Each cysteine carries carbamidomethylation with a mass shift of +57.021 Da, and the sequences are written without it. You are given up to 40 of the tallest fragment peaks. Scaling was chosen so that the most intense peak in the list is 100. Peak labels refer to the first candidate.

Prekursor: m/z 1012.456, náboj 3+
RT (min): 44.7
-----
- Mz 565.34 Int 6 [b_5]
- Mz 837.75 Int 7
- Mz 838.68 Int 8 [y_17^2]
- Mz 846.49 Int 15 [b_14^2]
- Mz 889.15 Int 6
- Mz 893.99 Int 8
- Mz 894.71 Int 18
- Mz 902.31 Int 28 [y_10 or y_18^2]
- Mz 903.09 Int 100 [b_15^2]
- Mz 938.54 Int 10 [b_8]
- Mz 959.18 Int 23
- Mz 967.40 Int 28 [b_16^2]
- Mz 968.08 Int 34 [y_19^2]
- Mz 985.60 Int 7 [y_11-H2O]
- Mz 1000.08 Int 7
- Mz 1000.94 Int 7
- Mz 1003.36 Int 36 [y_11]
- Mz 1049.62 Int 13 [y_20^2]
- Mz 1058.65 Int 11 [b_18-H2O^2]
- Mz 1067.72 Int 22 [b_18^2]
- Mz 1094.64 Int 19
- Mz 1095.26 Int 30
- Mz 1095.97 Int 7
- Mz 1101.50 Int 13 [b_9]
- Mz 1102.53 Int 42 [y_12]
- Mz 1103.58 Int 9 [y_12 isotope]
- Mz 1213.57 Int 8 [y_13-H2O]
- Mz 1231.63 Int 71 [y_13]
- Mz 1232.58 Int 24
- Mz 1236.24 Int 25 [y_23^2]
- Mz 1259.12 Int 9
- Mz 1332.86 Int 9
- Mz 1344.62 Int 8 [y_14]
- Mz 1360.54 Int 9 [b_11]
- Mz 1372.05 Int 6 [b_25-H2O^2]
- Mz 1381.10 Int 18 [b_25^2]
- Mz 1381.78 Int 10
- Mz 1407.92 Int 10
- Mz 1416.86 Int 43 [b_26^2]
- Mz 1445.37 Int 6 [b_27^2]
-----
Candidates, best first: {"AHLNEPEFYMQCGNIEVTN[-17.0265]GGSDTLAGK": "less likely, 35%", "something else": "more likely than not, 65%"}
Measured neutral mass: 3034.346 Da

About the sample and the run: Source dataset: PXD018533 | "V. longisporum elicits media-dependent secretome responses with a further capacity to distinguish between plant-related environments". The sample was obtained from Verticillium longisporum. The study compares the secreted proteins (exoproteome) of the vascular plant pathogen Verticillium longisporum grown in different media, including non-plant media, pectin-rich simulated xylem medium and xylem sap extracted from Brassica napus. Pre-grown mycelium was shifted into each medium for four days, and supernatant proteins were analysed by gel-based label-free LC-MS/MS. The protein sample was treated with trypsin for digestion. Fragment spectra were generated by CID and measured on LTQ Orbitrap Velos. Fragment masses are of low resolution, good to about 0.5 m/z.